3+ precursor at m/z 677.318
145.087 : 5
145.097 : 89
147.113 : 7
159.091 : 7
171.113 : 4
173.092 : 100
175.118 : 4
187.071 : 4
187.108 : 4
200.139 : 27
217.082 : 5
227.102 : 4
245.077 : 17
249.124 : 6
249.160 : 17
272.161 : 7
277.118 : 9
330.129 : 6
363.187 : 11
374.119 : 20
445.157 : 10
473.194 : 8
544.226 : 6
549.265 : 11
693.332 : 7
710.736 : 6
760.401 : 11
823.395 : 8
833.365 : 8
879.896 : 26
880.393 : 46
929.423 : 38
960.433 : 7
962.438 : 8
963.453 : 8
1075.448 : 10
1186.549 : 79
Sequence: TAVDEEAKPEYTFWSEK - firm, 99%
Modified residues: none
Chemical formula: C92H132N20O32
Theoretical neutral mass: 2028.9317 Da
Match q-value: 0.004
Protein: Ftr1_plasma membrane iron permease (THAPSDRAFT_268009, B8BQL6)
Measured neutral mass: 2028.932 Da
Cleavage: one end was not made by the enzyme
Residues whose order the peaks leave open: T1-A2, D4-E6, A7-K8, P9-E10, Y11-F13, S15-E16
Marked peaks: b(2) = 173.092, a(2) = 145.097, y(9) = 1186.549, y(14)^2+ M+1 = 880.393, y(15)^2+ = 929.423, int(AK) = 200.139, y(14)^2+ = 879.896, int(DEE) = 374.119, int(DE) = 245.077, y(4) = 549.265, y(3) = 363.187, int(DEEA) = 445.157, y(1) = 147.113, b(3) = 272.161, y(11)^2+ = 693.332, imm W = 159.091, y(7) = 960.433, int(EEA) = 330.129, int(TF) = 249.124, int(SE) = 217.082, int(AV) = 171.113, int(PE) = 227.102

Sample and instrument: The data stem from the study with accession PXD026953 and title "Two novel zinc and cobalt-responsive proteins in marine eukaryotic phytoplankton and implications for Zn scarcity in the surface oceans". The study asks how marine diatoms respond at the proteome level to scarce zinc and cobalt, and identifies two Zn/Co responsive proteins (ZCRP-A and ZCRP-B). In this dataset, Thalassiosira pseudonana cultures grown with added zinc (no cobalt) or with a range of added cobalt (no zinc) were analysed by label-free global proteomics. Sample details: organism: Thalassiosira pseudonana; strain: CCMP1335; material: whole cells; treatment: zinc added (no cobalt); time: log phase; medium: EDTA-buffered trace metal seawater medium. Proteolytic enzyme: trypsin. Spectra from Q Exactive.